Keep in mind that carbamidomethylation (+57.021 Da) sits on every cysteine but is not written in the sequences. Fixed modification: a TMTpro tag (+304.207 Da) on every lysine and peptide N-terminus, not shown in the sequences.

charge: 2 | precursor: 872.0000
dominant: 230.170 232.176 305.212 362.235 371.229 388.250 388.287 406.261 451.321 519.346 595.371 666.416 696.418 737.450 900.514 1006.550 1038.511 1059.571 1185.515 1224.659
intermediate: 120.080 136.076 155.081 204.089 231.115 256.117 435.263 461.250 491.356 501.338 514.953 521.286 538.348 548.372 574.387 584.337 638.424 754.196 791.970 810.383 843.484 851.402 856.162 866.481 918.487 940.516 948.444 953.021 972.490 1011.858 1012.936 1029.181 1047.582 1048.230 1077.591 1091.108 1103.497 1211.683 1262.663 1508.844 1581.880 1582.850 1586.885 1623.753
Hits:
1. TIFAYFTGSK | 0.99
Precursor mass error: -2.6 ppm
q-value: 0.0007
Protein match: Thioredoxin domain-containing protein 17 (TXNDC17, Q9BRA2)
Location: 26-35
Observed mass: 1741.985 Da
Order not fixed by the main ion series: none
Assignments: b1 (406.261); b4 (737.450); y3 (595.371); y1 (451.321); b5 (900.514); b2 (519.346); whole tag (305.212); y4 (696.418); y7-H2O (1059.571); b3 (666.416); y6 (1006.550); y8 (1224.659); b2-H2O (501.338); y7 (1077.591); y2 (538.348); imm Y (136.076); b6 (1047.582); imm F (120.080); y5 (843.484); a3 (638.424); a2 (491.356)

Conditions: Sample organism: Homo sapiens. Sample conditions: run type: fraction series; material: spinal cord tissue; extract: high-pH reversed-phase peptide fraction; fraction: 54. Proteins were cut into peptides with trypsin. Fragmentation by HCD; spectra measured on Orbitrap Astral.